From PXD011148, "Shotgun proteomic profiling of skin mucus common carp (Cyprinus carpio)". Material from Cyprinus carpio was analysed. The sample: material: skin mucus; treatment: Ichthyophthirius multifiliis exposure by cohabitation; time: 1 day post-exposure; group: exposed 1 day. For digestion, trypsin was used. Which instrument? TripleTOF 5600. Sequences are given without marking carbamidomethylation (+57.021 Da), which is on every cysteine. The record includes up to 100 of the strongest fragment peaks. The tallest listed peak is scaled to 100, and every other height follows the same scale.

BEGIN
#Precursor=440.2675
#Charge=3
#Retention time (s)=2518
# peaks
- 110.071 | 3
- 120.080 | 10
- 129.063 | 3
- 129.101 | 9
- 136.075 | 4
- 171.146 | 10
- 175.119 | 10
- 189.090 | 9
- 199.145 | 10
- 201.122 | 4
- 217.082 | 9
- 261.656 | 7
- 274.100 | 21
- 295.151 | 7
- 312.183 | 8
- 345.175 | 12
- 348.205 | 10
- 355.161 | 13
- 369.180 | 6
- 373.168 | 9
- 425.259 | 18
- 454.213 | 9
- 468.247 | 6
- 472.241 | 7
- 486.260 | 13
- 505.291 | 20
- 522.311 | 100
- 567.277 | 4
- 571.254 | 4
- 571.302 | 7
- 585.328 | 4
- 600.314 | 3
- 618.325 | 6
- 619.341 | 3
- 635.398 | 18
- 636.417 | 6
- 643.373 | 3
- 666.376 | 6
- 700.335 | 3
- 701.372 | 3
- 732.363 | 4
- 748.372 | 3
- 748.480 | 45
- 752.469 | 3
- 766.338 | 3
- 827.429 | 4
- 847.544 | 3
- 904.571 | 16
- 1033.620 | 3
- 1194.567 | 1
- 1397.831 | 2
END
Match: VVSEGVLIPLHR
Confidence: 0.99
Other contenders: none close
Molecular formula: C60H103N17O16
Bonds covered: 10 of 11
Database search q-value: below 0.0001
Neutral mass: 1317.781 Da
Peak assignments: y1 at 175.12; y2 at 312.18; y3 at 425.26; y4 at 522.31; y5 at 635.40; y6 at 748.48; y7 at 847.54; y8 at 904.57; y9 at 1033.62; b2 at 199.15; b5 at 472.24; b6 at 571.30; y2-NH3 at 295.15; y4-NH3 at 505.29; b7-H2O at 666.38; int(SE) at 217.08; int(SEG) at 274.10; int(PLH) at 348.21; int(VSEG) at 373.17; imm H at 110.07